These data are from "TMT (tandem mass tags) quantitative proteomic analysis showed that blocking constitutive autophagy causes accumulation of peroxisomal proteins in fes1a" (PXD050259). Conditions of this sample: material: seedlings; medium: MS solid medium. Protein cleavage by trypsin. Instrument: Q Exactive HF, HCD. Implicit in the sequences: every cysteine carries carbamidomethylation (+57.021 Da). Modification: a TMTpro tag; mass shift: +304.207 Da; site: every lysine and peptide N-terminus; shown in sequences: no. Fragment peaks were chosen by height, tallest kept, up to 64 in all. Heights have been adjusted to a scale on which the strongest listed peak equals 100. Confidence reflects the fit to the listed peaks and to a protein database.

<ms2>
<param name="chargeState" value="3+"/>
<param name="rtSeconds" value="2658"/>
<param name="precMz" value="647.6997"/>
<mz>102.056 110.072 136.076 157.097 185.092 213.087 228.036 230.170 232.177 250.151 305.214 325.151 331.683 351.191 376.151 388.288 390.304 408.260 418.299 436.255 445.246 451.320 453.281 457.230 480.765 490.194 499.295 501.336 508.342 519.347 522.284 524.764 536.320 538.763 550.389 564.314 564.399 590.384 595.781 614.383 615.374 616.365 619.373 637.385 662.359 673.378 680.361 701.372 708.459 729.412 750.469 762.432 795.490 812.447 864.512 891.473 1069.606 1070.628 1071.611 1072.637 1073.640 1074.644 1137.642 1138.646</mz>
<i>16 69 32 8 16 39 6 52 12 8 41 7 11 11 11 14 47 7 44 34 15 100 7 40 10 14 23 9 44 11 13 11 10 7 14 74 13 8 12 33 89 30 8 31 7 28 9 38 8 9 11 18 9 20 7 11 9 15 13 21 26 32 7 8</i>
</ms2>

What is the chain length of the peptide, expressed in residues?
A total of 14 residues.

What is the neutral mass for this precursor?
Result 1940.077 Da; calc: (m/z − 1.00728) × 3.

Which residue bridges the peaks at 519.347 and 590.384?
A difference of 71.037 is observed; it matches alanine (A), residue mass 71.037.

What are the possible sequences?
LTAGDEASPSGTVK
Confidence: 99%

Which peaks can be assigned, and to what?
y1+ 451.320, a1+ 390.304, b1+ 418.299, tag ion 305.214, b5+ 762.432, E immonium 102.056, y2+ 550.389, b6+ 891.473, b2+ 519.347, b2-H2O+ 501.336, y5+ 795.490, b3+ 590.384, y4+ 708.459
Further peaks fit a co-eluting peptide: MQHPDYNLEGK/3 at m/z 647.35, with y2+ 508.342, b2+ 564.314, y3+ 637.385, b3+ 701.372, y4+ 750.469, y5+ 864.512